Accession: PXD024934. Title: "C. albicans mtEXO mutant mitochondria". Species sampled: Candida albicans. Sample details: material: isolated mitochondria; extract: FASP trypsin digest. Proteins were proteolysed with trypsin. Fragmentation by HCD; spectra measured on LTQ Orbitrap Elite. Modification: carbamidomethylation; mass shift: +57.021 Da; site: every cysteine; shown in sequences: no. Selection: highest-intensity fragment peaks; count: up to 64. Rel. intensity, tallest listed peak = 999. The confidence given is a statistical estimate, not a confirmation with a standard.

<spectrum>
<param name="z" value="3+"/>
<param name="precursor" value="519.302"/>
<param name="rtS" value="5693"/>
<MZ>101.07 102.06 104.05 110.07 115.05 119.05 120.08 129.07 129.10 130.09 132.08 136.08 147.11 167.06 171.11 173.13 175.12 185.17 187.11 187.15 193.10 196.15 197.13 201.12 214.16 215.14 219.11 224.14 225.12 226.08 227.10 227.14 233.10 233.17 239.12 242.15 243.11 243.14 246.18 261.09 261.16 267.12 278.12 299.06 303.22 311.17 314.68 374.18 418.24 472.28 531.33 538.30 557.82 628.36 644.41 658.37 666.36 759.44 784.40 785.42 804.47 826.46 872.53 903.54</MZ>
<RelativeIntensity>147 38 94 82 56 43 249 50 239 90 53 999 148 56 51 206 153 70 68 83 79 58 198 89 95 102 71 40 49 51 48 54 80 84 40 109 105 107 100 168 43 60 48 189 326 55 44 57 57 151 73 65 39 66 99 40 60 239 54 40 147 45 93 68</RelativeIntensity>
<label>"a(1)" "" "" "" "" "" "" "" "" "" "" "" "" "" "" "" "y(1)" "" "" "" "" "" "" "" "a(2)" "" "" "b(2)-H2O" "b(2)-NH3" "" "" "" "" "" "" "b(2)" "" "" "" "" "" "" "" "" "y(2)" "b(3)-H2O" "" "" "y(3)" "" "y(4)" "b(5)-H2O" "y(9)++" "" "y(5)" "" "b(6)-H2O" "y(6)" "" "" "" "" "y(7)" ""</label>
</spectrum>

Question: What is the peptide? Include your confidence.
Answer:
1. QLSINQIDLLDKR (0.99)
Likely interfering peptide: GGYMELVGFKPEVK (3+), giving b(2) 115.05, y(1) 147.11, y(2) 246.18, b(3) 278.12, y(4) 472.28, y(7) 804.47, y(8) 903.54